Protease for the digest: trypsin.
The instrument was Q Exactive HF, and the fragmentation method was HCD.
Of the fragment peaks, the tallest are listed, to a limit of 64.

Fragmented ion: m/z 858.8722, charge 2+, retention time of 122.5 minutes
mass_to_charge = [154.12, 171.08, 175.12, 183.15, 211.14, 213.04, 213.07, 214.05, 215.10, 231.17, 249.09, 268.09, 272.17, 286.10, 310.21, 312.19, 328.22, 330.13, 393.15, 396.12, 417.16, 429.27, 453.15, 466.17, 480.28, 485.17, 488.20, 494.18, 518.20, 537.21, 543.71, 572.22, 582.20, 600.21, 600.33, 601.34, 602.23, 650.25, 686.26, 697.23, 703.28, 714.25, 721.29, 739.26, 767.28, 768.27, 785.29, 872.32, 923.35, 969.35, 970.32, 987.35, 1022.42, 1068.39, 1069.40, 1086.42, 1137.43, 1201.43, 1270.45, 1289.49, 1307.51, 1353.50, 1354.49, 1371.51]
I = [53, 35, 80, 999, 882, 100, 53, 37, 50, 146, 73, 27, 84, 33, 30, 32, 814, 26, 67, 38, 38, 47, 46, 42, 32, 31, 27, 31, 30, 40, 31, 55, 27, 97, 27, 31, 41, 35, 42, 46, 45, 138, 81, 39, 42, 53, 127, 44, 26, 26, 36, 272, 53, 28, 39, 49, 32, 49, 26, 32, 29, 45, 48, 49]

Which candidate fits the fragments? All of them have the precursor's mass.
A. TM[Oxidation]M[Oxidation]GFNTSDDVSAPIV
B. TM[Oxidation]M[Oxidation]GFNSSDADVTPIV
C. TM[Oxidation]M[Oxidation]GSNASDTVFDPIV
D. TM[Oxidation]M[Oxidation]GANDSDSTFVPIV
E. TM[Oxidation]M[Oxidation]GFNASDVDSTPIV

Option E, TM[Oxidation]M[Oxidation]GFNASDVDSTPIV.

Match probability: 0.99
Peak labels: 231.17 [y2 +IV], 328.22 [y3 +P], 429.27 [y4 +T], 249.09 [b2 +TM[Oxidation]], 396.12 [b3 +M[Oxidation]], 453.15 [b4 +G], 600.21 [b5 +F], 714.25 [b6 +N], 785.29 [b7 +A], 872.32 [b8 +S], 987.35 [b9 +D], 1086.42 [b10 +V], 1201.43 [b11 +D], 310.21 [y3-18], 582.20 [b5-18], 697.23 [b6-17], 721.29 [b7-64], 767.28 [b7-18], 768.27 [b7-17], 923.35 [b9-64], 969.35 [b9-18], 970.32 [b9-17], 1022.42 [b10-64], 1068.39 [b10-18], 1069.40 [b10-17], 1270.45 [b12-18], 1371.51 [b13-18], 572.22 [a5], 686.26 [a6], 312.19 [int. TPI], 330.13 [int. DVD], 417.16 [int. SDVD], 466.17 [int. M[Oxidation]GFN]